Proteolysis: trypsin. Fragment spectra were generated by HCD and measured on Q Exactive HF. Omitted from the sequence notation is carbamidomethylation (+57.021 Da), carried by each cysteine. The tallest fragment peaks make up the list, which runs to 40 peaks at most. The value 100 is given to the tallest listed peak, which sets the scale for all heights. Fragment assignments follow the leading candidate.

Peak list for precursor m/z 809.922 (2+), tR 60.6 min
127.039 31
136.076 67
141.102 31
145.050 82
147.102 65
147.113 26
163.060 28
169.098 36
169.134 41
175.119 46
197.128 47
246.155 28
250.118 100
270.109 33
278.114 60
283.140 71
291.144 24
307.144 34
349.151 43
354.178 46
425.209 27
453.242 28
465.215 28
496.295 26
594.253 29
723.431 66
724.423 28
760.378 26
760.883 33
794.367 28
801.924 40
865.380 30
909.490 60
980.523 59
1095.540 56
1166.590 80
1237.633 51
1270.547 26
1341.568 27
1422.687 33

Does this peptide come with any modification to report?
No, nothing to report.

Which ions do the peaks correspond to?
175.119 y1, 246.155 y2, 496.295 y4, 723.431 y6, 909.490 y8, 980.523 y9, 1095.540 y10, 1166.590 y11, 1237.633 y12, 1422.687 y14, 760.378 y15 2+, 197.128 b2, 453.242 b5, 169.134 a2, 283.140 PAN internal, 354.178 PANA internal, 760.883 y15 2+ isotope

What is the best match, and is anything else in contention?
1. VPANAADAADLNHLAR | firm
Likely interfering peptide: NYACDSLSIESACK (2+), giving 147.113 y1, 278.114 b2, 307.144 y2, 349.151 b3, 465.215 y4, 594.253 y5, 794.367 y7